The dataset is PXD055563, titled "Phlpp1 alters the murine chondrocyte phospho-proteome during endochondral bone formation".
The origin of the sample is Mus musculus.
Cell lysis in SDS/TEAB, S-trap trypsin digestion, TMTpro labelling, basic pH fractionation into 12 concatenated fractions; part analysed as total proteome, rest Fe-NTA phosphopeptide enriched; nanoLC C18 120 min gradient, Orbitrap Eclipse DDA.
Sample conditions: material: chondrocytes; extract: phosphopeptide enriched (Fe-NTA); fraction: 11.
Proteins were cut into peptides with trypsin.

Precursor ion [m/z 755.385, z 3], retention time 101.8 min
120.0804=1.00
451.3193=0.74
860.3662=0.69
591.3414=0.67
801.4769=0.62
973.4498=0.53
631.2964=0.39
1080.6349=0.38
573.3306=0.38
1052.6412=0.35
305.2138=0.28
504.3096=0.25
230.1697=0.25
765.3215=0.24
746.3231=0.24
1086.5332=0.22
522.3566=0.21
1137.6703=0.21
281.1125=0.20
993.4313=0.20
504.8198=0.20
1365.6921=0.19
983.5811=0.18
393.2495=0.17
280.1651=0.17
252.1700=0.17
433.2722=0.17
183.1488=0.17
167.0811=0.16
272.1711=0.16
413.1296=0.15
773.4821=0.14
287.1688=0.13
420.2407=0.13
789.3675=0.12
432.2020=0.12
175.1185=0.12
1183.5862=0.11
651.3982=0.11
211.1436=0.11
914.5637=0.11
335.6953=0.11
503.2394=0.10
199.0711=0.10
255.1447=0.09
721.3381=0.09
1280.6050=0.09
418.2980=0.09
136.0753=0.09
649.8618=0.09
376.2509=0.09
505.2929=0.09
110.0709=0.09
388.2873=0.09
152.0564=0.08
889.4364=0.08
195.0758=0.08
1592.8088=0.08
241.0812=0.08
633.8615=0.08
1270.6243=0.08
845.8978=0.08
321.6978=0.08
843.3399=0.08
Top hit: (tmtpro)-QASPLIS(ph)PLLNDQAC(cam)PR [high]
Formula: C88[13C]7H160N25[15N]2O32PS; Share of listed intensity explained: 49%; Bonds covered: 15 of 16; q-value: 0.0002; Source protein: FERM, ARHGEF and pleckstrin domain-containing protein 1 (Farp1, F8VPU2); Protein positions: 510-526; Precursor neutral mass: 2263.133 Da
Explained peaks: 175.1185 -> y1, 183.1488 -> int PL-CO, 211.1436 -> int PL, 255.1447 -> y2-NH3, 272.1711 -> y2, 305.2138 -> whole tag, 432.2020 -> y3, 433.2722 -> b1, 503.2394 -> y4, 504.3096 -> b2, 573.3306 -> b3-H2O, 591.3414 -> b3, 631.2964 -> y5, 746.3231 -> y6, 773.4821 -> a5, 801.4769 -> b5, 843.3399 -> y7-NH3, 860.3662 -> y7, 914.5637 -> b6, 973.4498 -> y8, 983.5811 -> b7-H3PO4, 1080.6349 -> b8-H3PO4, 1086.5332 -> y9, 1183.5862 -> y10, 1365.6921 -> y12-H3PO4